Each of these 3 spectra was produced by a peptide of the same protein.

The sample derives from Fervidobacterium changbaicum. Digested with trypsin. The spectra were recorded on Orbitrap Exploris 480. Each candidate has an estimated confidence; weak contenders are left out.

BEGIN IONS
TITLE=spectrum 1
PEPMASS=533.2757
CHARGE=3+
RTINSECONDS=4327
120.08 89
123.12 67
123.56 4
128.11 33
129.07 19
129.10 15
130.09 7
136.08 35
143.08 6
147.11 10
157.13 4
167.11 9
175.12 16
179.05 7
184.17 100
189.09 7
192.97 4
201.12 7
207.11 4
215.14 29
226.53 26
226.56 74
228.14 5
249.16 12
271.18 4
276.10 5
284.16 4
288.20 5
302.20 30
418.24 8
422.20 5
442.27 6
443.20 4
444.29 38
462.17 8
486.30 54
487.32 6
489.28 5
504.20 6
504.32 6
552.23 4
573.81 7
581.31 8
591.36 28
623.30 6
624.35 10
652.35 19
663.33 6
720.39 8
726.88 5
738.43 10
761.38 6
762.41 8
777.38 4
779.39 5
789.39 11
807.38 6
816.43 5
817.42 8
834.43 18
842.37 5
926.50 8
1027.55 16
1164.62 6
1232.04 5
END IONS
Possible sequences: {"GAGTFHTSTFFGVLR": 0.99}
Fragment assignments:
175.12  y1
288.20  y2
444.29  y4
591.36  y5
738.43  y6
926.50  y8
1027.55  y9
1164.62  y10
129.07  b2
271.18  y2-NH3
573.81  y10-H2O^2
842.37  b9-H2O
120.08  Imm-F

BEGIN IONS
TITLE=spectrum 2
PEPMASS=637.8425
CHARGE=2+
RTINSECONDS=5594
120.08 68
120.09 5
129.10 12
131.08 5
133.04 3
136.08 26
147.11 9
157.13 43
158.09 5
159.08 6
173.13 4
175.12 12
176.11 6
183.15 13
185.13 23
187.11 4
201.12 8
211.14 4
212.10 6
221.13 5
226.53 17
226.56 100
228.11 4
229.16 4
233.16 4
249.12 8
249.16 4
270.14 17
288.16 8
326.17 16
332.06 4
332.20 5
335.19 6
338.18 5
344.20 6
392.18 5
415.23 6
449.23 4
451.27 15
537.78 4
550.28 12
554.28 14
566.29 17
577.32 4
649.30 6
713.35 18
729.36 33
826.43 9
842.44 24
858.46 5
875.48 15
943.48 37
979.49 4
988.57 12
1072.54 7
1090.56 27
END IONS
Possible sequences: {"ALFTLYDIYR": 0.99}
Fragment assignments:
175.12  y1
338.18  y2
451.27  y3
566.29  y4
729.36  y5
842.44  y6
943.48  y7
1090.56  y8
185.13  b2
158.09  y1-NH3
1072.54  y8-H2O
415.23  b4-H2O
157.13  a2
221.13  internal-FT-CO
249.12  internal-FT
392.18  internal-LYD
120.08  Imm-F
136.08  Imm-Y

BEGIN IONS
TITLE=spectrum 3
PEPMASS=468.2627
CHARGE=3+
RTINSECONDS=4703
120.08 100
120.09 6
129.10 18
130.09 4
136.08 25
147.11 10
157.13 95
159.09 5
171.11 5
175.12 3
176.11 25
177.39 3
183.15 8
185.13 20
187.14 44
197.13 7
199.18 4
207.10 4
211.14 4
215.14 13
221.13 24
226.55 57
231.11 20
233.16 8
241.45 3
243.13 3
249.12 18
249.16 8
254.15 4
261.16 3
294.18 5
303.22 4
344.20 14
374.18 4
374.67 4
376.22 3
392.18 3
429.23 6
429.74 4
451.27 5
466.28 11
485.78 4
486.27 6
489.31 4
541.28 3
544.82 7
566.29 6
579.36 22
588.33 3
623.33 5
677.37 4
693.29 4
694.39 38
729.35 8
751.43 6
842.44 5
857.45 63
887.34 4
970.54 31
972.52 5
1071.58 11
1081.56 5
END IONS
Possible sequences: {"ALFTLYDIYRK": 0.99}
Fragment assignments:
147.11  y1
303.22  y2
466.28  y3
579.36  y4
694.39  y5
857.45  y6
429.23  y6^2
970.54  y7
485.78  y7^2
1071.58  y8
185.13  b2
129.10  y1-H2O
130.09  y1-NH3
157.13  a2
187.14  internal-TL-CO
197.13  internal-TL-H2O
215.14  internal-TL
221.13  internal-FT-CO
231.11  internal-FT-H2O
233.16  internal-LF-CO
249.12  internal-FT
261.16  internal-LF
392.18  internal-LYD
120.08  Imm-F
136.08  Imm-Y

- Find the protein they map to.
  Glycine--tRNA ligase alpha subunit (glyQ, A0ABX5QR10).

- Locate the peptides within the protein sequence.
  GAGTFHTSTFFGVLR (30-44), ALFTLYDIYR (208-217), ALFTLYDIYRK (208-218).

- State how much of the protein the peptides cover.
  Covered residues: 26/284 (9%).